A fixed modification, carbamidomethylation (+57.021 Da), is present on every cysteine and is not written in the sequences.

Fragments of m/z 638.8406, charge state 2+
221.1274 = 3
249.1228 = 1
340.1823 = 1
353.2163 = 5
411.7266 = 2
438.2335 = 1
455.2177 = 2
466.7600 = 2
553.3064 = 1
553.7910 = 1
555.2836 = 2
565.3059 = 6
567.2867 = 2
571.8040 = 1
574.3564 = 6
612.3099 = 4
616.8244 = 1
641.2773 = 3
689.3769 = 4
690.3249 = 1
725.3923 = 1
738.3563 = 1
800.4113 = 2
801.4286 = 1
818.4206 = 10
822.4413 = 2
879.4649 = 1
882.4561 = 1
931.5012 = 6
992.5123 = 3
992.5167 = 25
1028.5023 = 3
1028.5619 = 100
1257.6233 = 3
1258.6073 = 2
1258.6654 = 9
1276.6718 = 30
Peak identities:
| m/z | ion |
|---|---|
| 221.1274 | a2 |
| 249.1228 | b2 |
| 340.1823 | PLE internal |
| 565.3059 | y10++ |
| 574.3564 | y5 |
| 641.2773 | PLEDGE internal |
| 689.3769 | y6 |
| 800.4113 | y7-H2O |
| 818.4206 | y7 |
| 931.5012 | y8 |
| 1028.5619 | y9 |
| 1276.6718 | precursor |
Hits: {"FTPLEDGELKK": "99%"}
PTMs: none; Elemental formula: C58H93N13O19; Error: -3.5 ppm; Bonds covered: 6 of 10; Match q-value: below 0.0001; Source protein: CAAX prenyl protease 1 (STE24, P47154); Position in protein: 224-234

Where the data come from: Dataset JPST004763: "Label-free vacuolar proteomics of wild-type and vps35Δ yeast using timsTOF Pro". The sample is from Saccharomyces cerevisiae. Sample details: strain: BY4741; material: isolated vacuoles; genotype: wild type; time: stationary phase. Proteins were subjected to digestion with trypsin. What were the spectra measured on? timsTOF Pro.